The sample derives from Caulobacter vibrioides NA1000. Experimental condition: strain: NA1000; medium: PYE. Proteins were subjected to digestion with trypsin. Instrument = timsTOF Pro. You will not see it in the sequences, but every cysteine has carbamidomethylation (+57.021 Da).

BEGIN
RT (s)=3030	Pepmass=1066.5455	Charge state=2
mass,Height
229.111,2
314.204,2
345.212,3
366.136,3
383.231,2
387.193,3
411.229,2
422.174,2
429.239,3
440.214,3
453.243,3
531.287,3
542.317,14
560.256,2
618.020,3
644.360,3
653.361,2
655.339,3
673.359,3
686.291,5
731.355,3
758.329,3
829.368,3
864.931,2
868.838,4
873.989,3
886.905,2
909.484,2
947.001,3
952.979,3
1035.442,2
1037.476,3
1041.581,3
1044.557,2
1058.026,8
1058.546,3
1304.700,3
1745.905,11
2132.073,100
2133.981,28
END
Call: EVSAPDSAAFLGLTEADLTPK
Confidence: 90%
Other possibilities: n/a
Theoretical neutral mass: 2131.0685 Da
Bond coverage: 6 of 20
Protein match: diguanylate cyclase (dgcA, A0A0H3CCZ8)
Protein positions: 30-50
Identified fragments: 345.212 y3 +TPK; 644.360 y6 +ADL; 1044.557 y10; 1304.700 y12 +FL; 1745.905 y17; 387.193 b4; 686.291 b7 +PDS; 864.931 y17-NH3^2; 1058.026 p-NH3^2; 2132.073 p